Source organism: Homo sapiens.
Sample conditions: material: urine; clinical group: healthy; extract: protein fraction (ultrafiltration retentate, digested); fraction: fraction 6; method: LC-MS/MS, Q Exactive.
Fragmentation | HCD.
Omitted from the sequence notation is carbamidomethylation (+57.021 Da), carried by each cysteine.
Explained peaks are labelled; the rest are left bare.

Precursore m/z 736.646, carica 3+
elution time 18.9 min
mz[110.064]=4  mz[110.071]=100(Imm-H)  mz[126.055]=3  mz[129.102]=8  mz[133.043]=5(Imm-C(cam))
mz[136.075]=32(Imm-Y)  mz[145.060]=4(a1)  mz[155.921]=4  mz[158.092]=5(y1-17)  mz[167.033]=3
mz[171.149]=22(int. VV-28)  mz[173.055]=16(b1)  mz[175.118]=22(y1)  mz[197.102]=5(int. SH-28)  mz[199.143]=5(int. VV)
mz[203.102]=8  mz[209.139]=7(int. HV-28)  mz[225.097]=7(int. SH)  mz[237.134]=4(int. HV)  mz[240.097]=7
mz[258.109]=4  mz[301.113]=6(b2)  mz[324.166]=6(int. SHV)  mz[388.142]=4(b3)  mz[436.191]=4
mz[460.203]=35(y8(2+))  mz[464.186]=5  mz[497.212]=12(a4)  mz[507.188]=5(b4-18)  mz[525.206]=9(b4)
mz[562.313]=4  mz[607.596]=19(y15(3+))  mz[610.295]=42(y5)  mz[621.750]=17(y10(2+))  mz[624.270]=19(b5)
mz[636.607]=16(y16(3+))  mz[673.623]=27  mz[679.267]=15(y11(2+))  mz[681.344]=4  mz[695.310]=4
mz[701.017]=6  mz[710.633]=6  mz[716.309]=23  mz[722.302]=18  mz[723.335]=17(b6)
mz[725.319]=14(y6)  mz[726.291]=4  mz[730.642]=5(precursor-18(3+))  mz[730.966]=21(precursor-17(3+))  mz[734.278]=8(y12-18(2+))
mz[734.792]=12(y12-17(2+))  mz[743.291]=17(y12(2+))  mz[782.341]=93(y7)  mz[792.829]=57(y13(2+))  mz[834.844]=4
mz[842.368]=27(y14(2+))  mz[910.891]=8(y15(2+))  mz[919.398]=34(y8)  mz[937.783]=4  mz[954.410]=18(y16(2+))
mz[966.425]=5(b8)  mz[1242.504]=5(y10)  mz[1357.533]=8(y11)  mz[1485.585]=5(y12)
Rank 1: (+43.01)-EQSHVVQDCYHGDGQSYR
Est. probability: 0.99
Competing matches: none found
Elemental formula: C90H130N30O34S; Backbone bonds with an ion: 13 of 17; Protein: Apolipoprotein(a) (LPA, P08519); Position in protein: 20-37; Measured neutral mass: 2206.916 Da; Order taken from the database: C9-Y10, G14-Y17